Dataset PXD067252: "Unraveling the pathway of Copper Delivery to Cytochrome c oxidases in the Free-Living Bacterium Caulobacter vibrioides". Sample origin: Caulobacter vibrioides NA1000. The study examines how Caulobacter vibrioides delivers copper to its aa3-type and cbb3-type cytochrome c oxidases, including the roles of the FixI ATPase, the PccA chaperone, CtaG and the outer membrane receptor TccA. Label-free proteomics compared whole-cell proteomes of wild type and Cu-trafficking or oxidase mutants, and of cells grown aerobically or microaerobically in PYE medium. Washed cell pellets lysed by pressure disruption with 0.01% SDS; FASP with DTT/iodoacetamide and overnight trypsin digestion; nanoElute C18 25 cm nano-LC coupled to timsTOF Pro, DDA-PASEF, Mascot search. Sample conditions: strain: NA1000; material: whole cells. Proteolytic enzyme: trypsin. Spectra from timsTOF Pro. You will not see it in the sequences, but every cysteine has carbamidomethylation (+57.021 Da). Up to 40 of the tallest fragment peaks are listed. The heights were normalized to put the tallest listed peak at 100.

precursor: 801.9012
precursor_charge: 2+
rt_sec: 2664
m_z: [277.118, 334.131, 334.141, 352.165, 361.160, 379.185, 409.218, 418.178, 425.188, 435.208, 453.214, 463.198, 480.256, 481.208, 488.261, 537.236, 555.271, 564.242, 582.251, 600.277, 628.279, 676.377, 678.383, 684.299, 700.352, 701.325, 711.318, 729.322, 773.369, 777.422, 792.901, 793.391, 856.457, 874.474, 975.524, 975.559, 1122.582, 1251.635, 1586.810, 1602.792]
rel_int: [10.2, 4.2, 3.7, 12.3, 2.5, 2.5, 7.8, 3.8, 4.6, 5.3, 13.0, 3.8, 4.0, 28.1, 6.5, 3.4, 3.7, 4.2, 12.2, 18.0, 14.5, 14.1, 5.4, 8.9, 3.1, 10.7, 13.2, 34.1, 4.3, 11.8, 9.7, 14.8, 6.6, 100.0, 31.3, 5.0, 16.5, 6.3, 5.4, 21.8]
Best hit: FGFEFTPTPVAFSR
Estimated confidence: confident, 99%
Formula: C78H107N17O20 | Calculated mass: 1601.7878 Da | Share of listed intensity explained: 83% | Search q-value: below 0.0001 | Protein: Arylsulfatase family protein (CCNA_01230, A0A0H3C7G1) | Residues the ladder does not order: F1-F3, P9-V10, F12-R14
Peak identities: int(FE) = 277.118, int(GFE) = 334.141, b3 = 352.165, y3 = 409.218, a4 = 453.214, b4-H2O = 463.198, y4 = 480.256, b4 = 481.208, y9²⁺ = 488.261, a5 = 600.277, b5 = 628.279, y6 = 676.377, a6 = 701.325, b6-H2O = 711.318, b6 = 729.322, y7 = 777.422, precursor-H2O²⁺ = 792.901, precursor-NH3²⁺ = 793.391, y8 = 874.474, y9 = 975.524, y10 = 1122.582, y11 = 1251.635, precursor = 1602.792